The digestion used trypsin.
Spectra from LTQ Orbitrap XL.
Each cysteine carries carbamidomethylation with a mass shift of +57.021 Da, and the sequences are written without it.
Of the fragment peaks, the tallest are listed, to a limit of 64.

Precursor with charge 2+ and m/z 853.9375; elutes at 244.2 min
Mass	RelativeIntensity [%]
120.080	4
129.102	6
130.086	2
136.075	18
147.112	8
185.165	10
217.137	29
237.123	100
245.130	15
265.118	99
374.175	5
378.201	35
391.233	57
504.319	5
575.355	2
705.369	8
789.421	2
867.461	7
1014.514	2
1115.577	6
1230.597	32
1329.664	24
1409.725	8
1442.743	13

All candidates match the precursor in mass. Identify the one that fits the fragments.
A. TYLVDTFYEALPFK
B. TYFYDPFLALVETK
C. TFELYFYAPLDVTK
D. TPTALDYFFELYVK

Choice A (TYLVDTFYEALPFK).

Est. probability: 0.99
Marked peaks: 237.123 is a2; 265.118 is b2; 391.233 is y3; 378.201 is b3; 1230.597 is y10; 1329.664 is y11; 136.075 is imm. Y; 1442.743 is y12; 147.112 is y1; 867.461 is y7; 1115.577 is y9; 129.102 is y1-H2O; 504.319 is y4; 120.080 is imm. F; 575.355 is y5; 130.086 is y1-NH3; 1014.514 is y8